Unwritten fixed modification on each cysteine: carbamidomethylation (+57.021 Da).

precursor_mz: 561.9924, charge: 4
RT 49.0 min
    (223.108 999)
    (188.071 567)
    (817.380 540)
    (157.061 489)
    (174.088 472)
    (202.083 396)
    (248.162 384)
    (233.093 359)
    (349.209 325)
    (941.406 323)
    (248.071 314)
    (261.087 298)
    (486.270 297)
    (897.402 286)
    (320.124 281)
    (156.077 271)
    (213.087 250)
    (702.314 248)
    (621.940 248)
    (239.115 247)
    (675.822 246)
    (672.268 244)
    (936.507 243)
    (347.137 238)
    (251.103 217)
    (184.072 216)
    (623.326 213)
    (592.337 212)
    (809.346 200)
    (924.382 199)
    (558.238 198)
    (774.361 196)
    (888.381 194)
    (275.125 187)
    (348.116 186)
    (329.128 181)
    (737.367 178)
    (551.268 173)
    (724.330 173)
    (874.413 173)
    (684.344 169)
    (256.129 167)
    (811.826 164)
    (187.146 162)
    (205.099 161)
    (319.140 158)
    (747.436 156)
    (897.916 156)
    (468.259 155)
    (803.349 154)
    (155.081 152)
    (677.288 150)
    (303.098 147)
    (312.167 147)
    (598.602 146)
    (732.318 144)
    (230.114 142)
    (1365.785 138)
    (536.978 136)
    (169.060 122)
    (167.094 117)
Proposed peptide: NSYSCSVVHEGLHNHHTTK plus a calcium ion in place of two protons (+37.947 Da), site not determined
Assignment confidence: fairly high
Other contenders: none close
Peak labels: 174.09 -> a2, 184.07 -> b2-H2O, 202.08 -> b2, 248.16 -> y2, 312.17 -> y5^2+, 347.14 -> b3-H2O, 348.12 -> b3-NH3, 349.21 -> y3, 468.26 -> y4-H2O, 486.27 -> y4, 598.60 -> y15^3+, 623.33 -> y5, 724.33 -> y12^2+, 737.37 -> y6, 811.83 -> b14^2+, 817.38 -> y14^2+, 888.38 -> y15-H2O^2+, 897.40 -> y15^2+

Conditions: Proteins were subjected to digestion with trypsin. For these measurements the instrument was Q Exactive HF and fragmentation was done by HCD.